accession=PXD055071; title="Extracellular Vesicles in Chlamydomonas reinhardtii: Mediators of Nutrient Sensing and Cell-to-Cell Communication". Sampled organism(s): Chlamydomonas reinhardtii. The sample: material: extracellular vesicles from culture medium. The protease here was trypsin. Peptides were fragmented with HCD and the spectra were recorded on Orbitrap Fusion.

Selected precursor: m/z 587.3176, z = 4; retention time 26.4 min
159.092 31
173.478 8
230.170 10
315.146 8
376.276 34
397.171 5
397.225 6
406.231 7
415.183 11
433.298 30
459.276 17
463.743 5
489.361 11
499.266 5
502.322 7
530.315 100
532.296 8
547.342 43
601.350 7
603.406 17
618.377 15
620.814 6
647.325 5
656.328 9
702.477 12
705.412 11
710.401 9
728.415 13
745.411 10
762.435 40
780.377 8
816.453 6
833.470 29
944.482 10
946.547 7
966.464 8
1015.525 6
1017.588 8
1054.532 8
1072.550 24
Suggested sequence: [+229.1629]-TGAAPTTDAGWAALAGSANGK[+229.1629] - secure
Modified residues: a TMT 6/10/11-plex tag on the N-terminus and a TMT 6/10/11-plex tag on K21
Precursor mass error: +1.4 ppm
Order not fixed by the main ion series: T1-A3, P5-T6, T7-D8, W11-A12
Fragment annotation: 376.28: y1 +K[+229.1629], 433.30: y2 +G, 547.34: y3 +N, 618.38: y4 +A, 705.41: y5 +S, 762.44: y6 +G, 833.47: y7 +A, 946.55: y8 +L, 1017.59: y9 +A, 459.28: b3 +[+229.1629]-TGA, 530.32: b4 +A, 728.42: b6 +PT, 944.48: b8 +TD, 1015.53: b9 +A, 1072.55: b10 +G, 601.35: y4-17, 745.41: y6-17, 710.40: b6-18, 1054.53: b10-18, 502.32: a4, 315.15: int(AGW), 415.18: int(PTTD), 159.09: W immonium, 230.17: whole tag